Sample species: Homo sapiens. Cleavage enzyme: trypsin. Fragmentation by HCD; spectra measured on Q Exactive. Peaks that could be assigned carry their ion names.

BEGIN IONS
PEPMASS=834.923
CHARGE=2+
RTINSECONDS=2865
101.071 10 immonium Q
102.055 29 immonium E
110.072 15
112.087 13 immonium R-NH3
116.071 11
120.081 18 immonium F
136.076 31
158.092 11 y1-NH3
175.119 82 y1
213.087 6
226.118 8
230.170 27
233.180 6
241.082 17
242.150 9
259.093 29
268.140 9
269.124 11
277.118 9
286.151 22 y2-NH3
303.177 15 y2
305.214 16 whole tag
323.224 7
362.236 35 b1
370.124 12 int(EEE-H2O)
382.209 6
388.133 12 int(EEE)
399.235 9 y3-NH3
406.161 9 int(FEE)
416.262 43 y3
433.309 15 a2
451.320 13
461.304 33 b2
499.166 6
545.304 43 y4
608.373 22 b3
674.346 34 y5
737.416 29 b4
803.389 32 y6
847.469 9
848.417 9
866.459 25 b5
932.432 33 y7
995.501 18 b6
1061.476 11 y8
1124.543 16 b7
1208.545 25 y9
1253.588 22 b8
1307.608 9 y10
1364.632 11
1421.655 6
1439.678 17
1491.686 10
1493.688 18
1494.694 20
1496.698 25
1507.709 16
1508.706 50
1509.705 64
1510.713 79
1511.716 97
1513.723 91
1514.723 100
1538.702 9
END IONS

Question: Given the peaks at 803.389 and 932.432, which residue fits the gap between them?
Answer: That is a gap of 129.043, so it matches glutamate (E) (residue mass 129.043).

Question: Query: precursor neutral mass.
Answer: Applying (m/z − 1.00728) × 2 yields 1667.831 Da.

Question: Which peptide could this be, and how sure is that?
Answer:
1. [+304.2071]-GVFEEEEELQR: 0.99

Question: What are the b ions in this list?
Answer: b1, b2, b3, b4, b5, b6, b7 and b8.